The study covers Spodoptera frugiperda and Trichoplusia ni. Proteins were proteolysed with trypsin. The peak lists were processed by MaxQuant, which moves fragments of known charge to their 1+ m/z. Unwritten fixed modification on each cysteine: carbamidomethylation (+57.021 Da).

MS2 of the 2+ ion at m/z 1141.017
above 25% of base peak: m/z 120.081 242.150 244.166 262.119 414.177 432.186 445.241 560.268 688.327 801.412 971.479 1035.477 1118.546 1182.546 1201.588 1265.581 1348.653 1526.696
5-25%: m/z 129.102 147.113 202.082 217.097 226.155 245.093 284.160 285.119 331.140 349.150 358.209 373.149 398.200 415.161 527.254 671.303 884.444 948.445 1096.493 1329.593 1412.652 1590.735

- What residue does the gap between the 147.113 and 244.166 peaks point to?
  The step is 97.053; proline (P) has residue mass 97.053 and matches it.

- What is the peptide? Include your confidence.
  1. FNSTLQNFM[Oxidation]FSM[Oxidation]LQDSNPK, very high, 99%

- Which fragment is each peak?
  120.081  F immonium
129.102  y1-H2O
147.113  y1
202.082  internal-NS
226.155  y2-H2O
242.150  internal-LQ
244.166  y2
245.093  b2-NH3
262.119  b2
331.140  b3-H2O
349.150  b3
358.209  y3
432.186  b4-H2O
445.241  y4
560.268  y5
671.303  y6-NH3
688.327  y6
801.412  y7
884.444  y8-CH4SO
948.445  y8
971.479  y9-CH4SO
1035.477  y9
1118.546  y10-CH4SO
1182.546  y10
1265.581  y11-CH4SO
1329.593  y11
1412.652  y12-CH4SO
1526.696  y13-CH4SO

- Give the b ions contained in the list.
  b2 and b3.

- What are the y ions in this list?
  y1, y2, y3, y4, y5, y6, y7, y8, y9, y10 and y11.